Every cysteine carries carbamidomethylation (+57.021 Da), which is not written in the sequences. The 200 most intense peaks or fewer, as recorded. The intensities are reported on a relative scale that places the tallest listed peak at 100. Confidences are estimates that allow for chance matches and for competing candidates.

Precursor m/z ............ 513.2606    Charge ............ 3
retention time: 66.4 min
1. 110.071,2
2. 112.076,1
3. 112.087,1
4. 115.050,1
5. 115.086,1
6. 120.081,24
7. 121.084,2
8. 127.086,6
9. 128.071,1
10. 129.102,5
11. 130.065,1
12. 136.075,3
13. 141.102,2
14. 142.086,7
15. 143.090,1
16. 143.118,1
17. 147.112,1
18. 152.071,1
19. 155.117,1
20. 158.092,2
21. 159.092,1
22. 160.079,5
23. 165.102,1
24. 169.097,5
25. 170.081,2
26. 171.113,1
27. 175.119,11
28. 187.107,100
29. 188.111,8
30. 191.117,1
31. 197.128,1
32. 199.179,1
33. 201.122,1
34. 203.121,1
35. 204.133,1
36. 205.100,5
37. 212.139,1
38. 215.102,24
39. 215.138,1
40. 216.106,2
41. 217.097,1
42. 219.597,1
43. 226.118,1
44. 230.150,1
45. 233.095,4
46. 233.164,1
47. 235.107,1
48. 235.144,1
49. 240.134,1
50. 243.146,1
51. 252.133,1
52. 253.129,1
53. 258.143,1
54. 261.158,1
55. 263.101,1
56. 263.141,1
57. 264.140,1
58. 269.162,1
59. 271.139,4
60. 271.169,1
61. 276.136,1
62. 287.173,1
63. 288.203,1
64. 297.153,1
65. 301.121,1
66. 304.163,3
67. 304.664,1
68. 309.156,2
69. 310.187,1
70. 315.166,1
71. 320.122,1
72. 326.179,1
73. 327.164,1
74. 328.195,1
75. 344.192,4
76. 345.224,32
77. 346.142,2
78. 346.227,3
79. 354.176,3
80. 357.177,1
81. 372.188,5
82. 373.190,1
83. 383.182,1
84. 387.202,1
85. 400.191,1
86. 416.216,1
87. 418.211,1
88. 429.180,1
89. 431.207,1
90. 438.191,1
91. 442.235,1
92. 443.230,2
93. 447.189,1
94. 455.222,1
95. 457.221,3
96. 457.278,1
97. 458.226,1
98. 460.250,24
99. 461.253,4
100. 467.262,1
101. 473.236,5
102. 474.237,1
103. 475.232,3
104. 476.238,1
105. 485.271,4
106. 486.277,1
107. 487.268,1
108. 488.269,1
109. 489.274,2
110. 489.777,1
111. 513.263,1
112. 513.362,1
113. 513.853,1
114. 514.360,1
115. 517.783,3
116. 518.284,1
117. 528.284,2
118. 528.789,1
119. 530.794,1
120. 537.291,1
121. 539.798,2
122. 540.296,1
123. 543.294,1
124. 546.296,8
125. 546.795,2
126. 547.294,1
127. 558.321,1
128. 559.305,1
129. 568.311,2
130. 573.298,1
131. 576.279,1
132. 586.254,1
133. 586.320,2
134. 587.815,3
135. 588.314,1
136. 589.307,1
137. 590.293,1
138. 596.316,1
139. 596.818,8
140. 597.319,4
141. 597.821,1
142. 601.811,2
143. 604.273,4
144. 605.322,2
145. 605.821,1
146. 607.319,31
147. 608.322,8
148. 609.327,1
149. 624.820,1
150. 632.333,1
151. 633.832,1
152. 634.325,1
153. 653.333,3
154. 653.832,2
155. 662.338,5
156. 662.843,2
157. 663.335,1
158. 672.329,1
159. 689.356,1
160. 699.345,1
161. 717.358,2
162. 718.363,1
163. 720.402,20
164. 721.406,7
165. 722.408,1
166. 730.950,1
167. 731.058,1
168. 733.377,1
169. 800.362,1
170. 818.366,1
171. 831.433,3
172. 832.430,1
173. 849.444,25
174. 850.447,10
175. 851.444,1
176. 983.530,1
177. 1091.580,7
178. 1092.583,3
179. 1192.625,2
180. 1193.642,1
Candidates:
- DVMTK[+114.0429]ELFDGLR | 99%
Modified residues: a diglycine remnant of ubiquitin on K5; Molecular formula: C66H108N18O22S; Calculated monoisotopic mass: 1536.7606 Da; Explained intensity: 81%; Backbone bonds with an ion: 10 of 11; Source protein: E3 ubiquitin-protein ligase RNF213 (Rnf213, E9Q555); Taxon: Mus musculus
Interpreted peaks: 112.087 -> imm. R-NH3, 120.081 -> imm. F, 121.084 -> imm. F M+1, 143.118 -> internal-GL-CO, 158.092 -> y1-NH3+, 171.113 -> internal-GL, 175.119 -> y1+, 187.107 -> a2+, 188.111 -> a2+ M+1, 205.100 -> internal-MT-CO, 215.102 -> b2+, 216.106 -> b2+ M+1, 233.095 -> internal-MT, 233.164 -> internal-LF-CO, 235.107 -> internal-FD-CO, 261.158 -> internal-LF, 263.101 -> internal-FD, 288.203 -> y2+, 304.163 -> y5++, 304.664 -> y5++ M+1, 320.122 -> internal-FDG, 326.179 -> internal-TK[+114.0429]-H2O, 328.195 -> y3-NH3+, 344.192 -> internal-TK[+114.0429], 345.224 -> y3+, 346.142 -> b3+, 346.227 -> y3+ M+1, 354.176 -> internal-K[+114.0429]E-H2O, 372.188 -> internal-K[+114.0429]E, 373.190 -> internal-K[+114.0429]E M+1, 429.180 -> b4-H2O+, 442.235 -> y4-H2O+, 447.189 -> b4+, 455.222 -> internal-TK[+114.0429]E-H2O, 457.221 -> b7-H2O++, 460.250 -> y4+, 461.253 -> y4+ M+1, 467.262 -> internal-K[+114.0429]EL-H2O, 473.236 -> internal-TK[+114.0429]E, 474.237 -> internal-TK[+114.0429]E M+1, 475.232 -> internal-MTK[+114.0429], 476.238 -> internal-MTK[+114.0429] M+1, 485.271 -> internal-K[+114.0429]EL, 486.277 -> internal-K[+114.0429]EL M+1, 513.263 -> parent+++, 537.291 -> y8-H2O++, 546.296 -> y8++, 546.795 -> y8++ M+1, 547.294 -> y8++ M+2, 586.320 -> internal-TK[+114.0429]EL, 587.815 -> y9-H2O++, 588.314 -> y9-H2O++ M+1, 589.307 -> y5-H2O+, 590.293 -> y5-NH3+, 596.818 -> y9++, 597.319 -> y9++ M+1, 597.821 -> y9++ M+2, 604.273 -> internal-MTK[+114.0429]E, 607.319 -> y5+, 608.322 -> y5+ M+1, 609.327 -> y5+ M+2, 653.333 -> y10-H2O++, 653.832 -> y10-H2O++ M+1, 662.338 -> y10++, 662.843 -> y10++ M+1, 720.402 -> y6+, 721.406 -> y6+ M+1, 722.408 -> y6+ M+2, 800.362 -> b6-H2O+, 818.366 -> b6+, 831.433 -> y7-H2O+, 832.430 -> y7-H2O+ M+1, 849.444 -> y7+, 850.447 -> y7+ M+1, 851.444 -> y7+ M+2, 1091.580 -> y8+, 1092.583 -> y8+ M+1, 1192.625 -> y9+

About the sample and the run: The analysed material came from Mus musculus. Conditions of this sample: material: macrophages; treatment: interleukin-4; extract: K-ε-GG ubiquitin remnant peptide enrichment. For digestion, trypsin was used. MS/MS on Q Exactive, fragmentation by HCD.